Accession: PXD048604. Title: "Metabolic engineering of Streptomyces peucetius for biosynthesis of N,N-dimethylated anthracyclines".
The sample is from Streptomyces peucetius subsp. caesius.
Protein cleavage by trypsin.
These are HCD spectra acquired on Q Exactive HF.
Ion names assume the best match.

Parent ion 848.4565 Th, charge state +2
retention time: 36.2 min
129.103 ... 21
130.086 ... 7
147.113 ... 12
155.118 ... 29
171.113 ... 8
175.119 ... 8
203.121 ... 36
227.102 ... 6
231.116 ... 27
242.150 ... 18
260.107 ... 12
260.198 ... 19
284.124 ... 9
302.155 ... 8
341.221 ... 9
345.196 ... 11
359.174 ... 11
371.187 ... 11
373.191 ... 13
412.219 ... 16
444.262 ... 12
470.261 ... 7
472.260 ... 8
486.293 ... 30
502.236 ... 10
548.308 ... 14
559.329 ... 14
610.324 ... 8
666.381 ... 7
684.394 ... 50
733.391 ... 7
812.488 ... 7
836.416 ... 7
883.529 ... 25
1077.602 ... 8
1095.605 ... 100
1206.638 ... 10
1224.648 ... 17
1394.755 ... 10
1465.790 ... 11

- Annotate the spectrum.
  147.113 [y1 +K], 260.198 [y2 +L], 486.293 [y4 +PE], 684.394 [y6 +PT], 812.488 [y7 +K], 883.529 [y8 +A], 1095.605 [y10 +PD], 548.308 [y10^2], 1224.648 [y11 +E], 1394.755 [y13 +GL], 1465.790 [y14 +A], 231.116 [b2 +VM], 302.155 [b3 +A], 359.174 [b4 +G], 472.260 [b5 +L], 129.103 [y1-H2O], 130.086 [y1-NH3], 666.381 [y6-H2O], 1077.602 [y10-H2O], 1206.638 [y11-H2O], 203.121 [a2], 444.262 [a5], 171.113 [internal-GL], 227.102 [internal-EP], 242.150 [internal-AGL], 260.107 [internal-MAG], 284.124 [internal-PDA], 373.191 [internal-MAGL], 412.219 [internal-PDAK], 610.324 [internal-PDAKPT]

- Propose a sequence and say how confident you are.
  1. VMAGLEPDAKPTPELK - 99%

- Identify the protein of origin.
  Lysine--tRNA ligase (lysS, A0ABY6I9K9), residues 521 to 536.

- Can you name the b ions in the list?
  b2, b3, b4 and b5.

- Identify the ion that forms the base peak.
  At m/z 1095.605: y10, corresponding to the last 10 residues (PDAKPTPELK), charge 1+.